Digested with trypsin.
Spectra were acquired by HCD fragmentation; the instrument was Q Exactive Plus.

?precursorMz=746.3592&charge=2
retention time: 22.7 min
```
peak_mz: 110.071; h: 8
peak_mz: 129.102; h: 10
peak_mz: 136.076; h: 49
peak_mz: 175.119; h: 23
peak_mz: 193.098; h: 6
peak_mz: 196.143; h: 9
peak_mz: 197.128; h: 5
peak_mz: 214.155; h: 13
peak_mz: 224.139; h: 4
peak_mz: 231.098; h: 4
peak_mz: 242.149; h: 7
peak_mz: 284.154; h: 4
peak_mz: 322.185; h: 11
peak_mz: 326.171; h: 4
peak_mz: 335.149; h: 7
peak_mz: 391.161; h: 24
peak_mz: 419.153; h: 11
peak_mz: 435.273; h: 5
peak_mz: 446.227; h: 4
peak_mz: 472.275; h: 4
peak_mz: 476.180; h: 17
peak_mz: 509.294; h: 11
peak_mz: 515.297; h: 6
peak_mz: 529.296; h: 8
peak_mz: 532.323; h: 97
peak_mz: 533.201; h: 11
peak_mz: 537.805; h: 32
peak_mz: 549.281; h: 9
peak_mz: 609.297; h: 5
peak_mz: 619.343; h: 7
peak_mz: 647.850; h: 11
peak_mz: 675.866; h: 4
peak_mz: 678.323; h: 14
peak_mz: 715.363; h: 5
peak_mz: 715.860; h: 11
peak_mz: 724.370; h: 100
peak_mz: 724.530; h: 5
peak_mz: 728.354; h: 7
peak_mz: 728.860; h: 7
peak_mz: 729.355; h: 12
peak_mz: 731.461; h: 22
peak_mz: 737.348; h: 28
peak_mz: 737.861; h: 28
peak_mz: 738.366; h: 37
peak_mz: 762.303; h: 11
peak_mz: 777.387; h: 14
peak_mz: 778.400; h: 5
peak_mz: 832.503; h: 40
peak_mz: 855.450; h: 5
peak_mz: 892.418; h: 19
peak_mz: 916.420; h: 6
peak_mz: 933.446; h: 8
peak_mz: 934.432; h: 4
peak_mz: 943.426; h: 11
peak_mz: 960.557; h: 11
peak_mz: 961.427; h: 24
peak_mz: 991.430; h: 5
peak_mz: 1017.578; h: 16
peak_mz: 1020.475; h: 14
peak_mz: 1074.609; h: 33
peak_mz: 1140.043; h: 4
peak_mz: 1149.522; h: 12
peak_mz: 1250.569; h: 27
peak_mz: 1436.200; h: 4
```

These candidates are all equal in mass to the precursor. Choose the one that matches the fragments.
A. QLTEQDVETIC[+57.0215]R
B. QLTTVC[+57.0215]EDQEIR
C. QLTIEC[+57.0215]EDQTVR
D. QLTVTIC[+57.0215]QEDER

A, QLTEQDVETIC[+57.0215]R. Looking at matched b and y ions, we get 11 for A, 4 for B, 4 for C and 4 for D.

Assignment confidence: confident
Fragment matches:
175.119	y1
335.149	y2
549.281	y4
678.323	y5
777.387	y6
892.418	y7
1020.475	y8
1149.522	y9
1250.569	y10
242.149	b2
943.426	b8
224.139	b2-H2O
326.171	b3-NH3
214.155	a2
737.348	precursor-H2O^2